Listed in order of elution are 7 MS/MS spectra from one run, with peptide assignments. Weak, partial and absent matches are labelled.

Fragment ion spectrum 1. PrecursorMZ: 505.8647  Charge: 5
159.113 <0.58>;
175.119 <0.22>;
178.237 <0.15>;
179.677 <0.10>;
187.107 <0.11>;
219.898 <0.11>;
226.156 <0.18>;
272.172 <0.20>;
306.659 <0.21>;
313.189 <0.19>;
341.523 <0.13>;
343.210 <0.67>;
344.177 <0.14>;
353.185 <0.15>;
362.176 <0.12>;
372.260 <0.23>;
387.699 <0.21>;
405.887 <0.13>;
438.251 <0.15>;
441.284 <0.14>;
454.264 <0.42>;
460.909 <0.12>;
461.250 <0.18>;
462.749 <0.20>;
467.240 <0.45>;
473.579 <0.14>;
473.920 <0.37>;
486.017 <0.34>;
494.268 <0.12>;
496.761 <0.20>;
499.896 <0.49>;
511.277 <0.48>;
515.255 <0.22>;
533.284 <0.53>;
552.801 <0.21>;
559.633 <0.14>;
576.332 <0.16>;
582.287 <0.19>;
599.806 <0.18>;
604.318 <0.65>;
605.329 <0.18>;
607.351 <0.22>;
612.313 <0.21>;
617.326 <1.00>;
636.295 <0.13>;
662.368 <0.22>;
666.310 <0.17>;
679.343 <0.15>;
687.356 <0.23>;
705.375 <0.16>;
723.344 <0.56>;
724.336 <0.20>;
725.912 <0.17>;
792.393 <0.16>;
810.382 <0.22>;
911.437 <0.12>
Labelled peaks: nothing assigned
Shortlist: none found

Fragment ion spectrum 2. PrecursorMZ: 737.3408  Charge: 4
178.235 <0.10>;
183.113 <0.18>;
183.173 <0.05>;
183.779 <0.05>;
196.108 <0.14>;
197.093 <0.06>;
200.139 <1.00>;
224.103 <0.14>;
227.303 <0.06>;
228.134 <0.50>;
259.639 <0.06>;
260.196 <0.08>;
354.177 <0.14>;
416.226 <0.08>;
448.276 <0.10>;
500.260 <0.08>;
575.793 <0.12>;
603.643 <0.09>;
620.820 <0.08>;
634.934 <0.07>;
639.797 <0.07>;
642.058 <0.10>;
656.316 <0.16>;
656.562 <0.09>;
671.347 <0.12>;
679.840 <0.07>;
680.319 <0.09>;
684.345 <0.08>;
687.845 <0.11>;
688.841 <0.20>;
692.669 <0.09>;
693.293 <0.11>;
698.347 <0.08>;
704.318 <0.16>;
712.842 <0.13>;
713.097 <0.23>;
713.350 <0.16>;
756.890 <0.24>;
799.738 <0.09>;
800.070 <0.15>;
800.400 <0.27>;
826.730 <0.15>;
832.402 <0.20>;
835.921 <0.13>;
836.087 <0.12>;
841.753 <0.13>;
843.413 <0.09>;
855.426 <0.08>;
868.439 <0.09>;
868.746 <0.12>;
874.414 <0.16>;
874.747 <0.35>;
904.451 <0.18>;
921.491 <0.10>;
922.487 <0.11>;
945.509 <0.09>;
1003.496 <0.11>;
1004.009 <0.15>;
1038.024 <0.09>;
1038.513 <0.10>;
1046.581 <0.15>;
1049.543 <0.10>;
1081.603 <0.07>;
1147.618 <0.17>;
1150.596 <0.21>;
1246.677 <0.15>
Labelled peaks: a2 = 200.139; b2 = 228.134; y14^2 = 800.400; y13^2 = 756.890; p-H3PO4^4 iso1 = 713.097; y10 = 1150.596; y22^3 = 832.402; y16^2 = 904.451; p-H3PO4^4 iso2 = 713.350; b4-H3PO4 = 354.177; y15^2 = 835.921; p-H3PO4^4 = 712.842; y10^2 = 575.793; y18^2 = 1003.496; y8 iso1 = 922.487; y8 = 921.491; y9 = 1049.543; y4 = 448.276; y19-H3PO4^2 = 1038.024; y2 = 260.196
Shortlist:
* NLGS[Phospho]PPKS[Phospho]PTHASPQHTQTEKDSTLK: 98%

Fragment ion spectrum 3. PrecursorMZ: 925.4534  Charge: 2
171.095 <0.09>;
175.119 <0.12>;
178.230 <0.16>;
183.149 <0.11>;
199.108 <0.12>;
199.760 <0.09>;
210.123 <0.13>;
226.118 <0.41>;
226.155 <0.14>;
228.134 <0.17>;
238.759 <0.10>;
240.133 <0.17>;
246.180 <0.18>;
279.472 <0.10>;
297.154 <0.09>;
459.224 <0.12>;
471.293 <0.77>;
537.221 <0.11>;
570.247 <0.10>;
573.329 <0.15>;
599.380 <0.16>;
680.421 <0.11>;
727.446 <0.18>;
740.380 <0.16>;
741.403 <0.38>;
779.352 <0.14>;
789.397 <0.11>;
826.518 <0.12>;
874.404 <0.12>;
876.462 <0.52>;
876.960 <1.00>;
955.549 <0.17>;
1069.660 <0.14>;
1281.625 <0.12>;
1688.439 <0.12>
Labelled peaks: nothing assigned
Shortlist: unknown

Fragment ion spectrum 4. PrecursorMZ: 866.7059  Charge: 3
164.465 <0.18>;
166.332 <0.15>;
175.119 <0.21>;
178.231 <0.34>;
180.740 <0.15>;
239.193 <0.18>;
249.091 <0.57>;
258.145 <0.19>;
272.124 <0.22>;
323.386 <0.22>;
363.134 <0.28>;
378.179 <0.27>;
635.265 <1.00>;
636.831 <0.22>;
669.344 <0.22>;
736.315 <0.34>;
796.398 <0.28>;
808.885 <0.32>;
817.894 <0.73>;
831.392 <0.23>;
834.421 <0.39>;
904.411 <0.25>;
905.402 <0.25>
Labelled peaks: y5 = 635.265; b2 = 249.091; y6 = 736.315; b3 = 363.134; y3 = 378.179; y8 = 904.411
Shortlist:
* M[Oxidation]TNLQAAQGHVSC[Carbamidomethyl]LS[Phospho]PATPC[Carbamidomethyl]C[Carbamidomethyl]AK: 80%
* M[Oxidation]TNLQAAQGHVS[Phospho]C[Carbamidomethyl]LSPATPC[Carbamidomethyl]C[Carbamidomethyl]AK: 5%
Positional isomers that this scan does not fully resolve.

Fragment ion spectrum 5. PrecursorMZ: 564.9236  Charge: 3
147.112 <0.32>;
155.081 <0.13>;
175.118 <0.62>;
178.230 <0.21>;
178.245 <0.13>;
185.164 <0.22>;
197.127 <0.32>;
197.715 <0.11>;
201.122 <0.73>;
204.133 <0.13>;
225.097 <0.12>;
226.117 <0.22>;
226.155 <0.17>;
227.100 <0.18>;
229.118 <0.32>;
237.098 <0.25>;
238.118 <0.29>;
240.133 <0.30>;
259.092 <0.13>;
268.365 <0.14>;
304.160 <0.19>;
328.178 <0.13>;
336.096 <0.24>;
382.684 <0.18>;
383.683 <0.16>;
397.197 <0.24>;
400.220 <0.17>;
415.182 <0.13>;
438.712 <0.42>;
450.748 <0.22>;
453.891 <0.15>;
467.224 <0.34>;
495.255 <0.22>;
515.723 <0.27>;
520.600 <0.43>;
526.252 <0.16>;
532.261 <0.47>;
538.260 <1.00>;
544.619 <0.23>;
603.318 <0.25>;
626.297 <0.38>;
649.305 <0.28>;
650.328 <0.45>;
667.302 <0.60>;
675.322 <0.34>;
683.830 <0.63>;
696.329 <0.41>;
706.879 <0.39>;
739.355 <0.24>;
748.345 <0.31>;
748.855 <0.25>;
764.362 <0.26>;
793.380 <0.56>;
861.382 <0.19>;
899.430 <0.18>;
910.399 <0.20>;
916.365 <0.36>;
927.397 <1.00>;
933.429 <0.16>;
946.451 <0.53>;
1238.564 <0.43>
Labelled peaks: y4 = 538.260; a2 = 201.122; y11-H3PO4^2 = 683.830; y1 = 175.118; y5 = 667.302; y8-H3PO4 = 946.451; p-H3PO4^3 = 532.261; y10-H3PO4 = 1238.564; y3 = 467.224; b2 = 229.118; y6 = 764.362; y2 = 304.160; y6^2 = 382.684
Shortlist:
* VEKYEIS[Phospho]PEAYER: 99%

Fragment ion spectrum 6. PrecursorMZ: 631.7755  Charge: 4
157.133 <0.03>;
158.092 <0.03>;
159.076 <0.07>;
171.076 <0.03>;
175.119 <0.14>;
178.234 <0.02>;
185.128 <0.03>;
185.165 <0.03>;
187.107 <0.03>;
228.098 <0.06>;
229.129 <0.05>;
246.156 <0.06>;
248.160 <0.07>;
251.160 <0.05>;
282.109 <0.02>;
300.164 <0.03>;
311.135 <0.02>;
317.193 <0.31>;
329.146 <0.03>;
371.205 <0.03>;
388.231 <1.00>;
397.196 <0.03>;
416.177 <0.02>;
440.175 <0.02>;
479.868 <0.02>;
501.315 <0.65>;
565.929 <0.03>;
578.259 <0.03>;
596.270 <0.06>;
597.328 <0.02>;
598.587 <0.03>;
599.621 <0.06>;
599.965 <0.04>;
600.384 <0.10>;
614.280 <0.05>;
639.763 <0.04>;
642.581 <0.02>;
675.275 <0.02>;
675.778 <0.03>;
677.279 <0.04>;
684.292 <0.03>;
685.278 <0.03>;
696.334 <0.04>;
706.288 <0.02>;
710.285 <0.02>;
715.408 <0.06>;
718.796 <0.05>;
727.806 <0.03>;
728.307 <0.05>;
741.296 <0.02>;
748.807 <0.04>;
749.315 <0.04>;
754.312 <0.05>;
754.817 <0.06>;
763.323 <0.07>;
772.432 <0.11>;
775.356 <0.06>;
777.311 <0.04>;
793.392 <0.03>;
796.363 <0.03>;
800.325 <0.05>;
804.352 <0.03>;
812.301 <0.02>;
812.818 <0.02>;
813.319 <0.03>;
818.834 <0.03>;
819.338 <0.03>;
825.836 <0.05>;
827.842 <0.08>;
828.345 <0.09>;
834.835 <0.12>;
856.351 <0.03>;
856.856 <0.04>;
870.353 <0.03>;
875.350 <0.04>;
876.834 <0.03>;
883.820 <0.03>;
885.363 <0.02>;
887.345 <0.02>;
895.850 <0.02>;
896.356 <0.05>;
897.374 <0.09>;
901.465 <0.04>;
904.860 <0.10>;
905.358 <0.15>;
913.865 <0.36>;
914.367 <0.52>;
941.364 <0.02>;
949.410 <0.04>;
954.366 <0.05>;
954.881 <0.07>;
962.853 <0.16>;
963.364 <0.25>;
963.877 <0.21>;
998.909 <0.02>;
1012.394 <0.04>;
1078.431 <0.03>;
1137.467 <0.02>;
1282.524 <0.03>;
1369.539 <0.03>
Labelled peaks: y4 = 388.231; y5 = 501.315; b18-H3PO4^2 iso1 = 914.367; b18-H3PO4^2 = 913.865; y3 = 317.193; b18^2 iso1 = 963.364; b18^2 = 962.853; y1 = 175.119; y8 = 772.432; y6 = 600.384; b16-H3PO4^2 iso1 = 828.345; b16-H3PO4^2 = 827.842; b2 = 159.076; b15-H3PO4^2 = 763.323; y2 = 246.156; y7 = 715.408; b3-H3PO4 = 228.098; y5^2 = 251.160; b14-H3PO4^2 iso1 = 728.307; y2-NH3 = 229.129; b8-H3PO4 = 749.315; b13-H3PO4^2 = 677.279; b17-H3PO4^2 iso1 = 856.856; b19^2 = 1012.394; y9 = 901.465; internal LA = 185.128; internal LA-CO = 157.133; b16^2 = 876.834; y3-NH3 = 300.164; b4-H3PO4 = 329.146; b17-H3PO4^2 = 856.351; b14-H3PO4^2 = 727.806; y4-NH3 = 371.205; y1-NH3 = 158.092; b15^2 = 812.301; b11-H3PO4 = 1137.467
Shortlist:
* SAS[Phospho]TESGFHNHTDTAEGDVLAAAR: 55%
* SASTES[Phospho]GFHNHTDTAEGDVLAAAR: 25%
* SAST[Phospho]ESGFHNHTDTAEGDVLAAAR: 15%
Positional isomers that this scan does not fully resolve.

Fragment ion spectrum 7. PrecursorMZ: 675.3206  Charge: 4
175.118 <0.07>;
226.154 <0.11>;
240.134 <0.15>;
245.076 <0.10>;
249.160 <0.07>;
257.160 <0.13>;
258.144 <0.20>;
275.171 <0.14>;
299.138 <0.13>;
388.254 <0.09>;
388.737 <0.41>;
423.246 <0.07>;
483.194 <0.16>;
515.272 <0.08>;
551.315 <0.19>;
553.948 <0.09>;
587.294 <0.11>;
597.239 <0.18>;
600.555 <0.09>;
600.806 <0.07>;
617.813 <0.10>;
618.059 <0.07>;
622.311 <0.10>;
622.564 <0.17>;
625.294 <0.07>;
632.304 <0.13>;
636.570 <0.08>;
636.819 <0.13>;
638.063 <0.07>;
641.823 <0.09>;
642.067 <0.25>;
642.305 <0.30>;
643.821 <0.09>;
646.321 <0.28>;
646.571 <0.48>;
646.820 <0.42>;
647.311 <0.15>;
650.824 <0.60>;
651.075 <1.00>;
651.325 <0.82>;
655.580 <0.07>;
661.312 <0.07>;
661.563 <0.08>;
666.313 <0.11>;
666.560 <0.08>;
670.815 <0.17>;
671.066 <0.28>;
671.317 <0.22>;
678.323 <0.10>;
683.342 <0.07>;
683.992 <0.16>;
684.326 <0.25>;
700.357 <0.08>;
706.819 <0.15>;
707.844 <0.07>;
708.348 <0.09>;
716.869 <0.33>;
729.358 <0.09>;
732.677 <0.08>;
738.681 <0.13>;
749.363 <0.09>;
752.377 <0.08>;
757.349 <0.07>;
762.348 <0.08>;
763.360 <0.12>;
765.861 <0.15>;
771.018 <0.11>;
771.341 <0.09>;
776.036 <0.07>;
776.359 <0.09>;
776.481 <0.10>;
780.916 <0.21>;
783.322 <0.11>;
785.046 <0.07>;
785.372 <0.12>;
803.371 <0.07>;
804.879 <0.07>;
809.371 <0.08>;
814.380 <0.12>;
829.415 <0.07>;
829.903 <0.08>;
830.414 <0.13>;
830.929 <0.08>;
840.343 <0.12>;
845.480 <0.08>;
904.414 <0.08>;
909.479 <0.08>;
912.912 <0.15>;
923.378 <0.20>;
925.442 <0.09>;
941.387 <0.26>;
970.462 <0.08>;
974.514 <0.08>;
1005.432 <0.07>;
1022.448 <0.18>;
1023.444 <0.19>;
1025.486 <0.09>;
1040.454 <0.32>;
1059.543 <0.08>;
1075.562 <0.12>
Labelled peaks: p-H3PO4^4 iso1 = 651.075; p-H3PO4^4 iso2 = 651.325; p-H3PO4^4 = 650.824; y6^2 = 388.737; y12-H3PO4^2 = 716.869; b11 = 1040.454; p-NH3^4 = 671.066; b10 = 941.387; p-NH3^4 iso1 = 671.317; y13-H3PO4^2 = 780.916; b10-H2O = 923.378; y2-NH3 = 258.144; b11-NH3 = 1023.444; y4 = 551.315; b11-H2O = 1022.448; b7 = 597.239; p-H2O^4 = 670.815; b6 = 483.194; b14^2 = 706.819; b18-H3PO4^2 = 912.912; y12^2 = 765.861; y2 = 275.171; y2-H2O = 257.160; b9 = 840.343; b15^2 = 763.360; y9-H3PO4 = 1075.562; b8 = 783.322; b21^3 = 771.018; internal PK = 226.154; y6 = 776.481; internal DE = 245.076; y11^2 = 708.348; b20-H3PO4^2 = 1025.486; y7-H2O = 925.442; y3 = 388.254; y10^2 = 643.821; y7-H3PO4 = 845.480; y8-H3PO4 = 974.514; y13^2 = 829.903; y16-H3PO4^2 = 909.479; y18-H3PO4^2 = 1059.543; y19^3 = 785.046; b16-H2O^2 = 804.879; y7-H3PO4^2 = 423.246; y12-NH3^2 = 757.349
Shortlist:
* GGSGSHNWGTVKDELTES[Phospho]PKYIQK: 98%

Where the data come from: Species of origin: Mus musculus. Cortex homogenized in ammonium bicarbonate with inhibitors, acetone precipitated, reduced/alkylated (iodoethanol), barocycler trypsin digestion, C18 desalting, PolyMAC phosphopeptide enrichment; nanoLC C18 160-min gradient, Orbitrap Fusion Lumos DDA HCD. Sample conditions: strain: C57; material: sensorimotor cortex homogenate; treatment: alpha-synuclein preformed fibrils; time: 3 months post-injection; extract: phosphopeptide enrichment (PolyMAC). Proteins were digested with trypsin. Spectra were recorded on Orbitrap Fusion Lumos using HCD fragmentation.